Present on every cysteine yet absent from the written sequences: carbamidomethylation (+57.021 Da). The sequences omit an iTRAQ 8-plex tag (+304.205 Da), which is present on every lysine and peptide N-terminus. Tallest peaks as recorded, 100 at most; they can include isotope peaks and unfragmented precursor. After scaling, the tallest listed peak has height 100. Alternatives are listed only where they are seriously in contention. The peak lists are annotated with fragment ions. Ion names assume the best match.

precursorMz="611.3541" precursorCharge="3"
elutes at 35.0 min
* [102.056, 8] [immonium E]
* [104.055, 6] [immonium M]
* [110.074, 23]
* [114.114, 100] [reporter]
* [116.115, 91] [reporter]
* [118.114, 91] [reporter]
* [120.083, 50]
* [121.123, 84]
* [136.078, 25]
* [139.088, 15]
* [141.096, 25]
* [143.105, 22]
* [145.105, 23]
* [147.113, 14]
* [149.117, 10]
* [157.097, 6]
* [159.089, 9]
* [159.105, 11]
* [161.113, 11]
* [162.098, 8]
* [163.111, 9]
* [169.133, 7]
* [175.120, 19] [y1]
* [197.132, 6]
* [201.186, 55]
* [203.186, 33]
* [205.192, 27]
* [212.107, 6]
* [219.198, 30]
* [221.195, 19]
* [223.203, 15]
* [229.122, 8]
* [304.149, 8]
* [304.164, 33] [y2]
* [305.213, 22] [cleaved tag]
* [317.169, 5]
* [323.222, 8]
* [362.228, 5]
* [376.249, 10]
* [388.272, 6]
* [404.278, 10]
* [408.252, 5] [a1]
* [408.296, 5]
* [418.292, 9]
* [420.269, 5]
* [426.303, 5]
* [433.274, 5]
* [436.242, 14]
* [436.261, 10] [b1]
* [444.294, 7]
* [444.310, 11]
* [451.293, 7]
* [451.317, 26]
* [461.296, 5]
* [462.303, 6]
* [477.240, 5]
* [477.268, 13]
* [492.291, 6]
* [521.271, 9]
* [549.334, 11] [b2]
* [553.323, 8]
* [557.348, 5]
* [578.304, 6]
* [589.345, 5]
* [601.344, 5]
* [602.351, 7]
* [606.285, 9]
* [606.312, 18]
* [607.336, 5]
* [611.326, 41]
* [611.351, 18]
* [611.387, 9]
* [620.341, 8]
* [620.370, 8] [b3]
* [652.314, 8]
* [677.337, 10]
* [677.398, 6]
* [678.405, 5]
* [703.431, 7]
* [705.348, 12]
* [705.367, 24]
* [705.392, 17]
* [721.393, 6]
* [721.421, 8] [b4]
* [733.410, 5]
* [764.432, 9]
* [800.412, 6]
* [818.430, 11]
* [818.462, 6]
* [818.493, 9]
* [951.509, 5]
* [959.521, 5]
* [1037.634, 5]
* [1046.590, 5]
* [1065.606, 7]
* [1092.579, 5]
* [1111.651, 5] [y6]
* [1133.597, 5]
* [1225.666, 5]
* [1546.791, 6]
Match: MLATLFKDER
How sure: fairly high
Formula: C68[13C]14H138N20[15N]2O22S | Share of listed intensity explained: 28% | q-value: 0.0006 | Neutral mass: 1831.040 Da | Residues whose order the peaks leave open: L5-D8

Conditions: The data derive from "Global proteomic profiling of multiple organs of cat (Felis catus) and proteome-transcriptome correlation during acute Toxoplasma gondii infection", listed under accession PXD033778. The sample derives from Felis catus. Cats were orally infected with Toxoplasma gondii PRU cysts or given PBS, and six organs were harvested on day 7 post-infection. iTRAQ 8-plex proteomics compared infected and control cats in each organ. Sample details: time: 7 days post-infection. The proteins had been digested by trypsin. Data acquired on TripleTOF 5600.